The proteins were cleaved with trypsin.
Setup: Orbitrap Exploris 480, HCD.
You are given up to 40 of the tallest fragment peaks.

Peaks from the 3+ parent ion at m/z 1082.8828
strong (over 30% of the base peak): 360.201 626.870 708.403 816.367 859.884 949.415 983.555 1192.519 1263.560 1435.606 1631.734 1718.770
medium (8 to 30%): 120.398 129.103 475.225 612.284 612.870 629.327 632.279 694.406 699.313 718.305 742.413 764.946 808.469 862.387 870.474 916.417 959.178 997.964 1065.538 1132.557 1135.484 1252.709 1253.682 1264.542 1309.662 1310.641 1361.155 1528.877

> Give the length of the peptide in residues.
30 residues long.

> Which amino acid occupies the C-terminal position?
Arginine (R).

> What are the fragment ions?
y3: 360.201
y4: 475.225
y5: 612.284
y6: 699.313
y7: 862.387
y8: 949.415
y9: 1135.484
y10: 1192.519
y11: 1263.560
y11²⁺: 632.279
y13: 1435.606
y13²⁺: 718.305
y15: 1631.734
y15²⁺: 816.367
y16: 1718.770
y16²⁺: 859.884
y17²⁺: 916.417
y18²⁺: 997.964
y21²⁺: 1132.557
y24²⁺: 1309.662
b6: 629.327
b7: 742.413
b8: 870.474
b9: 983.555
b12²⁺: 626.870
b13²⁺: 708.403
b14: 1528.877
b14²⁺: 764.946
b15²⁺: 808.469

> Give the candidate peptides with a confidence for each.
AGEDKKLQIGLVYISPVGDAGWSYSHDQGR (very high)

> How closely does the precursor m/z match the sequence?
Computed m/z 1082.8775, giving +4.9 ppm error.

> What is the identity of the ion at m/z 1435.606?
The ion at m/z 1435.606 is y13, corresponding to the last 13 residues (GDAGWSYSHDQGR), charge 1+.

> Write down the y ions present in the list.
y3, y4, y5, y6, y7, y8, y9, y10, y11, y13, y15, y16, y17, y18, y21 and y24.